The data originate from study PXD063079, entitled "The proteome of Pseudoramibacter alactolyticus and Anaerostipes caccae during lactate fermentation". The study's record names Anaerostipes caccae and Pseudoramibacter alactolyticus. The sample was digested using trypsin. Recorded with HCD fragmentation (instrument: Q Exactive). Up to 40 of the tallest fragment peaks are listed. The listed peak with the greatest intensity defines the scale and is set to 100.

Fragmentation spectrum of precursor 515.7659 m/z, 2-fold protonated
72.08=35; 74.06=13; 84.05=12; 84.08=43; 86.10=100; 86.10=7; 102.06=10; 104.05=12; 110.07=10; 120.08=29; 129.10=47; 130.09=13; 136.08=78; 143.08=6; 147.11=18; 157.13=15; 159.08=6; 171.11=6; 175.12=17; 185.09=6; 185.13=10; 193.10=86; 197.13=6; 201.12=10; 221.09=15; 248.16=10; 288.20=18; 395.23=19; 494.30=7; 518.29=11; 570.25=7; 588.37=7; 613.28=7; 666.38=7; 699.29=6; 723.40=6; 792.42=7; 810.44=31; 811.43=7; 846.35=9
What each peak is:
ion	m/z
y(1) +K	147.11
y(2) +T	248.16
y(3) +F	395.23
y(4) +V	494.30
y(6) +TA	666.38
y(7) +G	723.40
y(8) +S	810.44
b(2) +GY	221.09
y(1)-H2O	129.10
y(1)-NH3	130.09
y(8)-H2O	792.42
a(2)	193.10
internal GT	159.08
internal AV	171.11
immonium V	72.08
immonium T	74.06
immonium K-NH3	84.08
immonium F	120.08
immonium Y	136.08
Best match: GYSGTAVFTK
Confidence: 0.99
Molecular formula: C47H71N11O15 | Mass error: +4.0 ppm | Explained intensity: 62% | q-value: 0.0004 | Protein match: Exodeoxyribonuclease III (xth, B0MJ62) | Protein positions: 62-71 | Protein's organism: Anaerostipes caccae | Residues the ladder does not order: G1-Y2, T5-A6